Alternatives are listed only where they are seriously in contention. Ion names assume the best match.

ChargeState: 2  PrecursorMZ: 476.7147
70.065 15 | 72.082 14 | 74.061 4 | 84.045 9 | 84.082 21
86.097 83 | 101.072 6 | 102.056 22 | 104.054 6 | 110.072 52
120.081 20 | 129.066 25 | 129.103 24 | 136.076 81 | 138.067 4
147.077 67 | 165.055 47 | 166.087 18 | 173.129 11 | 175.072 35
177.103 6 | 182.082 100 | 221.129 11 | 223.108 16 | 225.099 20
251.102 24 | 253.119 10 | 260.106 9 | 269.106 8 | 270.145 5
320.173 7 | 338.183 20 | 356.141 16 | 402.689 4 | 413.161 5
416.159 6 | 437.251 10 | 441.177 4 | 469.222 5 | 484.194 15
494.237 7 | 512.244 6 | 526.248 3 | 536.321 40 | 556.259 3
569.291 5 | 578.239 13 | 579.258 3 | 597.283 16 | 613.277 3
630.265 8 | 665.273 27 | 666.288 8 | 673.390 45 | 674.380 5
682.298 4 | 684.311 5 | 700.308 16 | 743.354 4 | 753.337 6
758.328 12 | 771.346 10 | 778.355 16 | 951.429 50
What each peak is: {"y1": 182.082, "y2": 253.119, "y4": 441.177, "y5": 578.239, "y6": 665.273, "y7": 778.355, "b2": 175.072, "b5": 512.244, "b7": 700.308, "b8": 771.346, "b3-H2O": 270.145, "b5-H2O": 494.237, "b7-H2O": 682.298, "b8-H2O": 753.337, "a2": 147.077, "a8": 743.354, "internal GA-CO": 101.072, "internal GA": 129.066, "internal SH": 225.099, "internal MGA": 260.106, "internal HM": 269.106, "internal LSH-H2O": 320.173, "internal LSH": 338.183, "internal SHM": 356.141, "internal SHMG": 413.161, "internal LSHM": 469.222, "immonium L/I": 86.097, "immonium M": 104.054, "immonium H": 110.072, "immonium Y": 136.076}
Proposed peptide: SSLSHMGAY (confidence 0.99)
Modified residues: none
Chemical formula: C40H61N11O14S
Theoretical neutral mass: 951.4120 Da
Error: +3.0 ppm
Bonds covered: 6 of 8
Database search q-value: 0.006
Protein match: Pleckstrin homology-like domain family B member 2 (PHLDB2, Q86SQ0)
Precursor neutral mass: 951.415 Da
Order not shown by the fragments: M6-G7

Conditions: Organism: Homo sapiens. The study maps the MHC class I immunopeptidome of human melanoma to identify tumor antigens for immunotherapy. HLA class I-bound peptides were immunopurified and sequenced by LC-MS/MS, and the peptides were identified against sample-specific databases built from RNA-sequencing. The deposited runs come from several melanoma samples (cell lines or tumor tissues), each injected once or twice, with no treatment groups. Sample details: extract: MHC class I immunoprecipitated peptides. Enzyme: none (no digestion step). Spectra were acquired on orbitrap.